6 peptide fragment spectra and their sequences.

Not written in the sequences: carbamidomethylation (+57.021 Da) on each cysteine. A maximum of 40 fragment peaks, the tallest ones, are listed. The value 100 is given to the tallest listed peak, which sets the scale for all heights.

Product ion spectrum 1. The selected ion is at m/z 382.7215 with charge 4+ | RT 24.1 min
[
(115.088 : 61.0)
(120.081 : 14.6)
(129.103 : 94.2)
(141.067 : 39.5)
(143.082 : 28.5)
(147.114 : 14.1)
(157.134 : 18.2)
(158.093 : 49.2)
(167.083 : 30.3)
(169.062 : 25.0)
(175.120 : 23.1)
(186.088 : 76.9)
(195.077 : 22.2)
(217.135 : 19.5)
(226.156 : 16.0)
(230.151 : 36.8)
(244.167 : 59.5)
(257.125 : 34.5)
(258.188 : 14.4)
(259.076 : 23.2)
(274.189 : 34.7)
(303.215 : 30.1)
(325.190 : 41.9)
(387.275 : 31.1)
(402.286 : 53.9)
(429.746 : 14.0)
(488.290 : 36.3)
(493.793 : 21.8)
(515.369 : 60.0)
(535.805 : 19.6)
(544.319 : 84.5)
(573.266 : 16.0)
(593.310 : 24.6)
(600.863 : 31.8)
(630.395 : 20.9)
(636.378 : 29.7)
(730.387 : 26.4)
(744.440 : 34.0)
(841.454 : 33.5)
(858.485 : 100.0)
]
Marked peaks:
y1 +K 147.114
y2 +R 303.215
y3 +V 402.286
y4 +L 515.369
y4++ 258.188
y5 +D 630.395
y6 +N 744.440
y7 +N 858.485
y7++ 429.746
y8++ +K 493.793
y9++ +T 544.319
y10++ +I 600.863
y11++ +A 636.378
b2 +AA 143.082
b3 +N 257.125
y1-H2O 129.103
y7-NH3 841.454
y9-NH3++ 535.805
a2 115.088
AN-CO internal 158.093
AN internal 186.088
TK internal 230.151
Top hit: AANAITKNNDLVRK (0.99)
Elemental formula: C64H114N22O21
Calculated mass: 1526.8529 Da

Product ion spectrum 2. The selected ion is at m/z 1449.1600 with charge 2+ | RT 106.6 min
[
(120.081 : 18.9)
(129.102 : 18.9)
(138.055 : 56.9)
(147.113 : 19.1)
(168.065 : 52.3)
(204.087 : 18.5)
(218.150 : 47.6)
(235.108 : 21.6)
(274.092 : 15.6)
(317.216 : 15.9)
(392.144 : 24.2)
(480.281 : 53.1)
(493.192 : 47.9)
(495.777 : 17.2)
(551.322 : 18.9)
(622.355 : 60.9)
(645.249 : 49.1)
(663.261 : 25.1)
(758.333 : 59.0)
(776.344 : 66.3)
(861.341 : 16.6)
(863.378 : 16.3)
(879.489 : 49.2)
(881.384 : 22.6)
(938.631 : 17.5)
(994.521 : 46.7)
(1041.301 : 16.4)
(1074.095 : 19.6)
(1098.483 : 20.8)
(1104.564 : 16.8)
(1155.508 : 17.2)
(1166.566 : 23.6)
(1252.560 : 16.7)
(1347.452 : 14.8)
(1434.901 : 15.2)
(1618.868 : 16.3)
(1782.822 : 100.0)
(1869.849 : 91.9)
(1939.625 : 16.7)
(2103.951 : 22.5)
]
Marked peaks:
y1 +K 147.113
y2 +A 218.150
y3 +V 317.216
y4 +Y 480.281
y5 +A 551.322
y6 +A 622.355
y9 +SGL 879.489
y10 +D 994.521
y12 +GD 1166.566
y17 1782.822
y18 +S 1869.849
y20 +SF 2103.951
b3 +N[Deamidated]FE 392.144
b4 +T 493.192
b8 881.384
y1-H2O 129.102
b6-H2O 663.261
b7-H2O 776.344
b8-H2O 863.378
a2 235.108
imm(F) 120.081
Top hit: N[Deamidated]FETSTLSFSPEENFGDDSGLAAYVAK (0.99)
Elemental formula: C128H185N29O48
Calculated mass: 2896.2927 Da

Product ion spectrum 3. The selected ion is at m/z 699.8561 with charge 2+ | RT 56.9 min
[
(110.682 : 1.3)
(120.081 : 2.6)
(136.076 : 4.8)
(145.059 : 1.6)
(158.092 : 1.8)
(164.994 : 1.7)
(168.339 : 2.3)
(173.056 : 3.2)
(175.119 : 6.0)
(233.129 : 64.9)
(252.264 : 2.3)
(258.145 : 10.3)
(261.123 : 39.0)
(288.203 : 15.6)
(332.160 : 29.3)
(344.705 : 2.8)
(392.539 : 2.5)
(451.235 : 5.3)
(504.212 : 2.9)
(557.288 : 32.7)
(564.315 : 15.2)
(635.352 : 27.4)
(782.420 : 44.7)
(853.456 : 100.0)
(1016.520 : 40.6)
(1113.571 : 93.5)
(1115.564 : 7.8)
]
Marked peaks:
y1 +R 175.119
y2 +L 288.203
y4 +FE 564.315
y5 +A 635.352
y6 +F 782.420
y7 +A 853.456
y8 +Y 1016.520
y9 +P 1113.571
y9++ 557.288
b2 +N[Deamidated]G 173.056
y1-NH3 158.092
a2 145.059
a3 258.145
PY-CO internal 233.129
PY internal 261.123
PYA internal 332.160
imm(F) 120.081
imm(Y) 136.076
Top hit: N[Deamidated]GIPYAFAFELR (0.99)
Elemental formula: C67H95N15O18
Calculated mass: 1397.6980 Da

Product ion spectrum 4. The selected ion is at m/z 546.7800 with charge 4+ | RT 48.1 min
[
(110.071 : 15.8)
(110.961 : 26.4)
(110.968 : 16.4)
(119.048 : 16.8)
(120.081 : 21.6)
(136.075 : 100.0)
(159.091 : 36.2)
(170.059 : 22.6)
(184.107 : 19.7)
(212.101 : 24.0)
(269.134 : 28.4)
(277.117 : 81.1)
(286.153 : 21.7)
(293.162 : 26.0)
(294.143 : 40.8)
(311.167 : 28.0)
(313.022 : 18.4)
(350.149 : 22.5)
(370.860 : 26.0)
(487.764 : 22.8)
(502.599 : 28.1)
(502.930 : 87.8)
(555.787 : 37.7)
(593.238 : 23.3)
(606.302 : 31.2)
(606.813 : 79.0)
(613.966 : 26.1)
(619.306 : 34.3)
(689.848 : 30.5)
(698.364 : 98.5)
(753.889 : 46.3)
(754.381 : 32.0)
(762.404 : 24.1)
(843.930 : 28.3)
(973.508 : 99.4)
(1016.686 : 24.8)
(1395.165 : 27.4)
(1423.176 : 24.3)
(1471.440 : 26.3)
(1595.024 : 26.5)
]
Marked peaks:
y8 973.508
y9++ +H 555.787
y9+++ 370.860
y10++ +T 606.302
y12++ +AL 698.364
y13++ +Q 762.404
y14++ +Y 843.930
b2 +NP 212.101
b3 +V 311.167
y12-NH3++ 689.848
y13-NH3++ 753.889
b3-H2O 293.162
b3-NH3 294.143
a2 184.107
VW internal 286.153
WY internal 350.149
imm(H) 110.071
imm(Y) 136.075
imm(W) 159.091
Top hit: NPVWYQALTHGLNEEQRK via the M+1 peak (0.90)
Elemental formula: C97H147N29O29
Calculated mass: 2182.0919 Da

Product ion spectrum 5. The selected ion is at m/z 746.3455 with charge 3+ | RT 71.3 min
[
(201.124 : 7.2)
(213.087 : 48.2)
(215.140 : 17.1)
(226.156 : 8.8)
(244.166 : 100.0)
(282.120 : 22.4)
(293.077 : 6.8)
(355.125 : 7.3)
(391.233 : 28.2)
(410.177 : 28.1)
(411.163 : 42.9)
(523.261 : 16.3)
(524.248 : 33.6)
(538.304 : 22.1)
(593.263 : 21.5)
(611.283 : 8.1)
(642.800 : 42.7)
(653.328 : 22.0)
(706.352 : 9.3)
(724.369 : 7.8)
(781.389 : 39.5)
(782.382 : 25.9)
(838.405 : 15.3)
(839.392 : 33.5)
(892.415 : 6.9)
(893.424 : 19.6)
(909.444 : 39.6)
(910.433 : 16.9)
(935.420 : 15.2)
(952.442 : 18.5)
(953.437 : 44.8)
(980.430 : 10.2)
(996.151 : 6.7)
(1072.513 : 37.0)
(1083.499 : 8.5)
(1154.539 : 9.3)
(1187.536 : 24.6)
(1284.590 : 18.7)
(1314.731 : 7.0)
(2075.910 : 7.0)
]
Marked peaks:
y2 +PK 244.166
y3 +F 391.233
y4 +F 538.304
y5 +D 653.328
y6 +Q 781.389
y7 +Q 909.444
y8 +Y 1072.513
y9 +D 1187.536
y10 +P 1284.590
y10++ 642.800
b3 +GSH 282.120
b4 +Q[Deamidated] 411.163
b5 +I 524.248
b6 +S 611.283
b7 +L 724.369
b8 +D 839.392
b9 +N 953.437
y2-H2O 226.156
y7-NH3 892.415
b6-H2O 593.263
b7-H2O 706.352
b9-H2O 935.420
IS internal 201.124
PD internal 213.087
Top hit: GSHQ[Deamidated]ISLDNPDYQQDFFPK (0.99)
Elemental formula: C100H141N25O34
Calculated mass: 2236.0073 Da

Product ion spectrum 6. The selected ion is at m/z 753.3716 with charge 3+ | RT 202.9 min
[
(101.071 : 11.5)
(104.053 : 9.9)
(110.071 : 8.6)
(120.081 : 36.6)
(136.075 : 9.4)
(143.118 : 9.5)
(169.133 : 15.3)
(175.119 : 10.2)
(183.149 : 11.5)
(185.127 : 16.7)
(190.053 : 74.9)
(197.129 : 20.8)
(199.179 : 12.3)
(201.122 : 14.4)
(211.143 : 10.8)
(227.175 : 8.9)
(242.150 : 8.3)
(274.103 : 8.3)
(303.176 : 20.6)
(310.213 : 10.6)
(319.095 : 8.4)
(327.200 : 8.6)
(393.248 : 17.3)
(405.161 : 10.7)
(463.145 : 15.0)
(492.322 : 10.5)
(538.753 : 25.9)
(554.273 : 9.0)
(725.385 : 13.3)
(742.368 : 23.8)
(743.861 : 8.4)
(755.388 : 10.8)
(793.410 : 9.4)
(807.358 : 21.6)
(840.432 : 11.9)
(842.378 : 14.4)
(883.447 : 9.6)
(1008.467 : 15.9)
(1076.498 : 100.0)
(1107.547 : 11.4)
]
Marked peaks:
y1 +R 175.119
y2 +Q 303.176
y6 807.358
y9 +PTA 1076.498
y9++ 538.753
y14++ 793.410
b1 +[Acetyl]-M[Oxidation] 190.053
b2 +E 319.095
b4 +GS 463.145
PV-CO internal 169.133
PI-CO internal 183.149
PV internal 197.129
TV internal 201.122
PI internal 211.143
EGS internal 274.103
IPV internal 310.213
imm(Q) 101.071
imm(M) 104.053
imm(Y) 136.075
Top hit: [Acetyl]-M[Oxidation]EGSPIPVLTVPTAPYEDQR (0.90)
Elemental formula: C99H156N24O34S
Calculated mass: 2257.0936 Da

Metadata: Material from Homo sapiens was analysed. Enzymatic digestion was performed using trypsin. Fragmentation by HCD.